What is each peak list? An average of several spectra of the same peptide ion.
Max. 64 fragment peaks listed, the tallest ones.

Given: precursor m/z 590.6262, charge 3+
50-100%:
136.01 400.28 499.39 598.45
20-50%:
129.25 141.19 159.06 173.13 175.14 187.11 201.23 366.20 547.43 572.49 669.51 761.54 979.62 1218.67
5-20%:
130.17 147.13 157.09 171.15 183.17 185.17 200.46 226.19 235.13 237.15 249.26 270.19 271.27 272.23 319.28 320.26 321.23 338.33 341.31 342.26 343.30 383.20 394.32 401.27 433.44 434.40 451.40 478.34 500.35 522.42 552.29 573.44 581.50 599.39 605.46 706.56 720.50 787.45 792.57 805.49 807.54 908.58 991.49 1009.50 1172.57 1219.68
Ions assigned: 175.14 y1, 400.28 y3, 499.39 y4, 598.45 y5, 761.54 y6, 1218.67 y11, 792.57 y14^2, 187.11 b2, 552.29 b5, 720.50 b7, 908.58 b9, 1009.50 b10, 1172.57 b11, 991.49 b10-18, 159.06 a2, 136.01 Imm-Y, 401.27 y3 13C, 500.35 y4 13C, 599.39 y5 13C, 1219.68 y11 13C
What it could be:
1) GEPMHPATSTYVVPQR [99%]
Elemental formula: C77H120N22O24S
Calculated mass: 1768.8567 Da
Intensity explained: 46%
Order not shown by the fragments: G1-E2, P3-H5, P6-A7, T8-S9, P14-Q15

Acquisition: The material is from Zea mays. Precursors were fragmented using HCD. Fragment tolerance: 0.5 m/z.